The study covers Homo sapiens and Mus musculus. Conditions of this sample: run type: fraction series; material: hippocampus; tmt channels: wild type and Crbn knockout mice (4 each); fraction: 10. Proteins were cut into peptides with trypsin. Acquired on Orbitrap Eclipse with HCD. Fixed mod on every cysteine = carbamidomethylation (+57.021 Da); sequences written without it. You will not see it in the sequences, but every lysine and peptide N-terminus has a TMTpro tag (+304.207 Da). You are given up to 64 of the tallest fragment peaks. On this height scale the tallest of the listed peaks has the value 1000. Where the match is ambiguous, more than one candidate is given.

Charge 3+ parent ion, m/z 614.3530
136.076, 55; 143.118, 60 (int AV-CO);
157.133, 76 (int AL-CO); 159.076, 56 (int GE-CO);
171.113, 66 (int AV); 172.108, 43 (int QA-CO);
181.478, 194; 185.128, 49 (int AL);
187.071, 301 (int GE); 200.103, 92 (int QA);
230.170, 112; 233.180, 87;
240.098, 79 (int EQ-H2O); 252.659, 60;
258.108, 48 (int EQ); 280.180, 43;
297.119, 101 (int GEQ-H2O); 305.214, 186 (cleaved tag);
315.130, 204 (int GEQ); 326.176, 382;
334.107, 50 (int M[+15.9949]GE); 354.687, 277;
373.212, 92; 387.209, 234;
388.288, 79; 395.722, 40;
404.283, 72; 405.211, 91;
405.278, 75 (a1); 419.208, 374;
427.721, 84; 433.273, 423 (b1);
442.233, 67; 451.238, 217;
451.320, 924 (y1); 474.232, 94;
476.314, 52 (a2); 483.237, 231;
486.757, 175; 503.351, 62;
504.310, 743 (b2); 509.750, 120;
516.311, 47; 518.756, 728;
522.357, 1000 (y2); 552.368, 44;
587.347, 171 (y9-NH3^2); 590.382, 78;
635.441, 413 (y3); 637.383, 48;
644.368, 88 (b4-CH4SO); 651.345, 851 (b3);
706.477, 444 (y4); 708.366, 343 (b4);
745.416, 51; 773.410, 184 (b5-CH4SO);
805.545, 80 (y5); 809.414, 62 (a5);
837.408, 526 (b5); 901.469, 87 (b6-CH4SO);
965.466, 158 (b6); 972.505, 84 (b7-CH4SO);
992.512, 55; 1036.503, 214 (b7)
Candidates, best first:
#1 QAM[+15.9949]GEQAVALAK [confident, 99%]
PTMs: oxidation on M3
Theoretical neutral mass: 1840.0374 Da
Precursor error: -0.1 ppm
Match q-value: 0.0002
From protein: Propionyl-CoA carboxylase alpha chain, mitochondrial (Pcca, Q91ZA3)
Position in protein: 310-321